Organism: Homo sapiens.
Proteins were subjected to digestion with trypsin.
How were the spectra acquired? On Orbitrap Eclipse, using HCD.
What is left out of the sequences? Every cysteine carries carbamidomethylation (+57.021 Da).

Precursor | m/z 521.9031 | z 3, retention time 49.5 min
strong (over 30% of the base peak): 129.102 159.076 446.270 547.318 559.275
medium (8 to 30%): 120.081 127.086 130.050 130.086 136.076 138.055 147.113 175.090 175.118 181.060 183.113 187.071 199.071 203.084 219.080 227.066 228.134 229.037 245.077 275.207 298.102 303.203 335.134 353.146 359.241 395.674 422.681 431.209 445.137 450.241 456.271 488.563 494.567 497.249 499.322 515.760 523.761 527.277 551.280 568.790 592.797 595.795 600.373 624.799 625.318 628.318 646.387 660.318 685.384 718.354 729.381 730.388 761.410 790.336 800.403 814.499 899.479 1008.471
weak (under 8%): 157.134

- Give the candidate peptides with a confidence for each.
  EDAM(ox)AMVDHCLKK 85% or EDAMAM(ox)VDHCLKK 15%
The site of the modification is ambiguous.

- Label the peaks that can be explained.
  y_1-H2O 129.102, y_1-NH3 130.086, y_1 147.113, b_2-H2O 227.066, b_2 245.077, y_2 275.207, b_3-H2O 298.102, b_4-H2O 445.137, y_7++ 450.241, y_8++ 515.760, y_9++ 551.280, y_10-CH4SO++ 592.797, y_10++ 624.799, y_11-CH4SO++ 628.318, y_11++ 660.318, y_5 685.384, y_6 800.403, y_7 899.479
Another precursor seems to contribute: LNTITPVVGK [z=2] - b_2 228.134, y_3 303.203, y_5 499.322, y_6 600.373, y_8 814.499